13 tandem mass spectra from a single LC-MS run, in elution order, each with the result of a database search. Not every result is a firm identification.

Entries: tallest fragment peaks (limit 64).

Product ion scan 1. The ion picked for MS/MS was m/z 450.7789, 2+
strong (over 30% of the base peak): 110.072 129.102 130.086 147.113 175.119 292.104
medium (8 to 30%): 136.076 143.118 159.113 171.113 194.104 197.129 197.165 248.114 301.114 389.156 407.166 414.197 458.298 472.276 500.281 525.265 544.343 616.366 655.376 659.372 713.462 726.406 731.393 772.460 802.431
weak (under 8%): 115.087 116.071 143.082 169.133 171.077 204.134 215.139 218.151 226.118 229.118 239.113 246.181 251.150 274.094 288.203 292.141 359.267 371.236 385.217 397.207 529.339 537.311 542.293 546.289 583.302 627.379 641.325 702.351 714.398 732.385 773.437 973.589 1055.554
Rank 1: KIDGQIVK
How sure: 95%
Modified residues: none; Cleavages seen: 6 of 7; Order taken from the database: G4-Q5
Peak annotations: 147.113 -> y1; 246.181 -> y2; 359.267 -> y3; 544.343 -> y5; 659.372 -> y6; 772.460 -> y7; 542.293 -> b5; 655.376 -> b6; 129.102 -> y1-H2O; 130.086 -> y1-NH3; 397.207 -> b4-NH3; 525.265 -> b5-NH3; 627.379 -> a6

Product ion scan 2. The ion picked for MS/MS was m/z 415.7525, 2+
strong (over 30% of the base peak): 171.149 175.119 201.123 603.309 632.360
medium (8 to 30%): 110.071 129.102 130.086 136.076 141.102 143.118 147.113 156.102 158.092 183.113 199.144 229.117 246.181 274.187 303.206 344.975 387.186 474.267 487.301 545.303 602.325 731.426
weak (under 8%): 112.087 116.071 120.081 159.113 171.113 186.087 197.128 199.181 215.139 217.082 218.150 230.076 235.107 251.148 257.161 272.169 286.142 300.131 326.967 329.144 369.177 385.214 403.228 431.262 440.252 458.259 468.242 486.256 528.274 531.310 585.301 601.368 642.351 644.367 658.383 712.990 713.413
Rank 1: VVTDLGVK
How sure: 95%
Modified residues: none; Cleavages seen: 6 of 7; Order taken from the database: D4-L5
Peak annotations: 147.113 -> y1; 246.181 -> y2; 303.206 -> y3; 531.310 -> y5; 632.360 -> y6; 731.426 -> y7; 199.144 -> b2; 129.102 -> y1-H2O; 130.086 -> y1-NH3; 713.413 -> y7-H2O; 171.149 -> a2; 286.142 -> internal-DLG; 387.186 -> internal-TDLG

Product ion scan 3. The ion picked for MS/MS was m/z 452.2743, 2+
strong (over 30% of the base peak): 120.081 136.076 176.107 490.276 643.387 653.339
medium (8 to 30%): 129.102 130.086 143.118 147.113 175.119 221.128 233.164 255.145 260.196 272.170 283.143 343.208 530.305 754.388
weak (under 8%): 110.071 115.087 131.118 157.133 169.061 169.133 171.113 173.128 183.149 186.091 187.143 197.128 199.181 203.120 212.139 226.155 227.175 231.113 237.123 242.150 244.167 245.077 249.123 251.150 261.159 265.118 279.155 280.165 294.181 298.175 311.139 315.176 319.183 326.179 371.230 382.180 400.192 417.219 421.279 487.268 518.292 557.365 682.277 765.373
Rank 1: IFLINQR
How sure: 40%
Could also be: other (60%)
Peak annotations: 175.119 -> y1; 417.219 -> y3; 530.305 -> y4; 643.387 -> y5; 261.159 -> b2; 400.192 -> y3-NH3; 233.164 -> a2; 120.081 -> imm(F)
Probable co-eluting peptide: FTYFAPR, charge 2, m/z 451.23; its peaks: 249.123 -> b2; 272.170 -> y2; 343.208 -> y3; 490.276 -> y4; 653.339 -> y5; 754.388 -> y6

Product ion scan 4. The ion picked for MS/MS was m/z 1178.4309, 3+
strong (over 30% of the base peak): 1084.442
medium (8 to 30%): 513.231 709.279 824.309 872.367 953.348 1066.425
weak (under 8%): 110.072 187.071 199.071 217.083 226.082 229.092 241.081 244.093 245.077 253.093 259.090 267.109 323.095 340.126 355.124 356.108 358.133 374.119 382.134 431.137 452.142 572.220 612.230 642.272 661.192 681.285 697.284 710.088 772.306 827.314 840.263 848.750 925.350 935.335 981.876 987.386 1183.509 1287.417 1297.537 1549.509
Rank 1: ENEDNKDDDDDEDADEEENNVPDTEEHDEL
How sure: 90%
Modified residues: none; Cleavages seen: 9 of 29; Order taken from the database: E1-N2, E3-D13, A14-N19, T24-E25, H27-L30
Peak annotations: 513.231 -> y4; 642.272 -> y5; 872.367 -> y7; 987.386 -> y8; 1084.442 -> y9; 1183.509 -> y10; 1297.537 -> y11; 244.093 -> b2; 1549.509 -> b13; 1066.425 -> y9-H2O; 226.082 -> b2-H2O; 355.124 -> b3-H2O; 356.108 -> b3-NH3; 827.314 -> b7-H2O; 1287.417 -> b11-H2O; 187.071 -> internal-DA; 199.071 -> internal-DT-H2O; 217.083 -> internal-DT; 229.092 -> internal-NN; 241.081 -> internal-EE-H2O; 245.077 -> internal-ED; 253.093 -> internal-HD; 259.090 -> internal-EE; 267.109 -> internal-EH; 340.126 -> internal-ENN-H2O; 358.133 -> internal-ENN; 374.119 -> internal-DEE; 382.134 -> internal-EHD; 431.137 -> internal-DEDA; 572.220 -> internal-PDTEE; 709.279 -> internal-PDTEEH; 110.072 -> imm(H)

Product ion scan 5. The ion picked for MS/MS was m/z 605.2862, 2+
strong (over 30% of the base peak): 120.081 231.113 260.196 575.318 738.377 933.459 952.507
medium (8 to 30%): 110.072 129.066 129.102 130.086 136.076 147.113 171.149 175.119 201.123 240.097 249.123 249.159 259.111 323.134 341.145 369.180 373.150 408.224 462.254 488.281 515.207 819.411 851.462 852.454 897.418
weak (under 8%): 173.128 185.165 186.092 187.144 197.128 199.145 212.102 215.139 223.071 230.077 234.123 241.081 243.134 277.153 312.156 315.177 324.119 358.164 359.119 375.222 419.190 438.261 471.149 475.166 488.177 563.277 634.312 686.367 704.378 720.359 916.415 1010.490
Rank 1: EFNDEISDLK
How sure: 99%
Modified residues: none; Cleavages seen: 7 of 9; Order taken from the database: E1-F2, E5-I6
Peak annotations: 147.113 -> y1; 260.196 -> y2; 375.222 -> y3; 462.254 -> y4; 704.378 -> y6; 819.411 -> y7; 933.459 -> y8; 129.102 -> y1-H2O; 130.086 -> y1-NH3; 686.367 -> y6-H2O; 916.415 -> y8-NH3; 259.111 -> b2-H2O; 373.150 -> b3-H2O; 488.177 -> b4-H2O; 249.123 -> a2; 359.119 -> internal-NDE; 120.081 -> imm(F)
Probable co-eluting peptide: EQTLYSLAER, charge 2, m/z 605.31; its peaks: 175.119 -> y1; 488.281 -> y4; 738.377 -> y6; 851.462 -> y7; 952.507 -> y8

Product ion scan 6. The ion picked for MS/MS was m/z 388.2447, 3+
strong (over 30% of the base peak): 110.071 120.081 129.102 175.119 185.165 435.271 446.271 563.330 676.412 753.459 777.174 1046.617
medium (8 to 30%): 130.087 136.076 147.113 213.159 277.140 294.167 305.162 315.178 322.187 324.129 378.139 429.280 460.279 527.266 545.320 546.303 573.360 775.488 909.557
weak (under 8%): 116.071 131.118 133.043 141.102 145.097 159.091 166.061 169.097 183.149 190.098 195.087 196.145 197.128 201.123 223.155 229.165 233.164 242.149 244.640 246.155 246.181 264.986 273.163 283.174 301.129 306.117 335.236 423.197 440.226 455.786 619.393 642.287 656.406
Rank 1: no confident match
Part of the spectrum fits: IHRPPISLAR, charge 3, m/z 387.24; its peaks: 175.119 -> y1; 246.155 -> y2; 446.271 -> y4; 656.406 -> y6; 753.459 -> y7; 909.557 -> y8; 1046.617 -> y9

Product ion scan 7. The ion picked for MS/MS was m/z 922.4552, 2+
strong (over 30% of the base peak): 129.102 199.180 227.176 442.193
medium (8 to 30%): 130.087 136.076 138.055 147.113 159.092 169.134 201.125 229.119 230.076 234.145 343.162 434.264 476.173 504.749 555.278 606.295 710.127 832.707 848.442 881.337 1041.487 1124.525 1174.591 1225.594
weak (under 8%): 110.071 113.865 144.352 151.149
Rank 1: LINDYTFESNNVTVSK
How sure: 90%
Modified residues: none; Cleavages seen: 6 of 15; Order taken from the database: N3-Y5, T6-E8, S9-V12, T13-V14
Peak annotations: 147.113 -> y1; 234.145 -> y2; 434.264 -> y4; 848.442 -> y8; 1225.594 -> y11; 227.176 -> b2; 129.102 -> y1-H2O; 130.087 -> y1-NH3; 199.180 -> a2; 201.125 -> internal-VT; 230.076 -> internal-ND; 343.162 -> internal-IND; 136.076 -> imm(Y)

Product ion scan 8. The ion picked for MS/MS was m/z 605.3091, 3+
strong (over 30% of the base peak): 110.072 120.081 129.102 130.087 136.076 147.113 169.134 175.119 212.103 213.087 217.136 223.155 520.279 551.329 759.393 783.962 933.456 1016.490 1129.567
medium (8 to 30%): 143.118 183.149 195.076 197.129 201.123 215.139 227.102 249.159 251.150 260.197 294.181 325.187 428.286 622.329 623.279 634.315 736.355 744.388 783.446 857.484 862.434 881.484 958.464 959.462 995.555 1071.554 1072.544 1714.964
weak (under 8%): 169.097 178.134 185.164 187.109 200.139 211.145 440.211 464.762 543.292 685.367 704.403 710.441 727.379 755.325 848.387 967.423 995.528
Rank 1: unknown

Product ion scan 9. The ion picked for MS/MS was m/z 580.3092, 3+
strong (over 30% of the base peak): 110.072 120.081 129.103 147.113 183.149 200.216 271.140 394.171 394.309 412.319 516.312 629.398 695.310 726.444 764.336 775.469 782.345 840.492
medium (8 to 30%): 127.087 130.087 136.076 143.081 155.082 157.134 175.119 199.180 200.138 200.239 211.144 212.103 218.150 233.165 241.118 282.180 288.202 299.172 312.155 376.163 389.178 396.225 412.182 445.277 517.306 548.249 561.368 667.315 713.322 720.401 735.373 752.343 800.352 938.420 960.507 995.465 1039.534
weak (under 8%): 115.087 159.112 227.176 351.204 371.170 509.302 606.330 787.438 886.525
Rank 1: no confident match

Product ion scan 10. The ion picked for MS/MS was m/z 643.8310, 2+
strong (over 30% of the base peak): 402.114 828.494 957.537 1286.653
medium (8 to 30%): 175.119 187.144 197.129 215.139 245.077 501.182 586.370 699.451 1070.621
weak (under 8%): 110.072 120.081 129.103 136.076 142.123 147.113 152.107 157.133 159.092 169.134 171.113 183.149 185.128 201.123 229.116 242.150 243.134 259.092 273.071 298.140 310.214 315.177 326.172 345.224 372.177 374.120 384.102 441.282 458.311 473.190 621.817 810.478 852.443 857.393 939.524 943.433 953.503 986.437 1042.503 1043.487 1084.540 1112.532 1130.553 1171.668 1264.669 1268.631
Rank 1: EEAEPSEVLKR
How sure: 30%
Could also be: other (70%)
Peak annotations: 175.119 -> y1; 828.494 -> y7; 957.537 -> y8; 259.092 -> b2; 810.478 -> y7-H2O; 939.524 -> y8-H2O; 1286.653 -> precursor

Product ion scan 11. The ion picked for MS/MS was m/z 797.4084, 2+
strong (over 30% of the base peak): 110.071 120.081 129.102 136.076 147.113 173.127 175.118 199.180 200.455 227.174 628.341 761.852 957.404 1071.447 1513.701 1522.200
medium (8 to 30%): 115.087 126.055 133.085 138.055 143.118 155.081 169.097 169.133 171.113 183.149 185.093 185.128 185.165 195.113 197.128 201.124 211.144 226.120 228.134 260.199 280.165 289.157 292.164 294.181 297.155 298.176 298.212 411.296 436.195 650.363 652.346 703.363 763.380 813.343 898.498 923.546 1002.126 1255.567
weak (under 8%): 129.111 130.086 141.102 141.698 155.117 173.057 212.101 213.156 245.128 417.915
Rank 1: no reliable match

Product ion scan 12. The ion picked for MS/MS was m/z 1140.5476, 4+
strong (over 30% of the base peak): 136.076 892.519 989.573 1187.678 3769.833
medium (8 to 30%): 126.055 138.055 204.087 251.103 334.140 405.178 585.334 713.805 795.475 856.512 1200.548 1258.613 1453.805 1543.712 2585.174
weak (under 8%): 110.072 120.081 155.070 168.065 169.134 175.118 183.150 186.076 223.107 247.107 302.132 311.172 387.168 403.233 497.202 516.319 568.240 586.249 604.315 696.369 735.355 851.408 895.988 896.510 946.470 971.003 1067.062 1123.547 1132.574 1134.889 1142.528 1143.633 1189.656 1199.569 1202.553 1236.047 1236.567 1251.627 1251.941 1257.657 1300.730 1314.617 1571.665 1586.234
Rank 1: unknown

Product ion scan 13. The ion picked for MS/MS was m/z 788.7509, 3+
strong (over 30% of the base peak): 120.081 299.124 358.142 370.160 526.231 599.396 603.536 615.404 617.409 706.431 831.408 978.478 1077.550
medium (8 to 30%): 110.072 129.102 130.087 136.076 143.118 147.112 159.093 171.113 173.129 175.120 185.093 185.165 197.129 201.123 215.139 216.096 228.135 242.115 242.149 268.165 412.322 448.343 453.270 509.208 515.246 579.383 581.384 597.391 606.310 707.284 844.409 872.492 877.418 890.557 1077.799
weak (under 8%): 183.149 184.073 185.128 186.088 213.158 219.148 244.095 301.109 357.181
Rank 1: none found

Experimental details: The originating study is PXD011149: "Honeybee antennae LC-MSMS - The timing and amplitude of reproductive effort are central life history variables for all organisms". The biological source of the sample is Apis mellifera. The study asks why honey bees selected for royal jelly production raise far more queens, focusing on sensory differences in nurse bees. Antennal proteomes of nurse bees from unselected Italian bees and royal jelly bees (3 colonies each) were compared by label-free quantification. Enzyme: trypsin. Instrument | Q Exactive.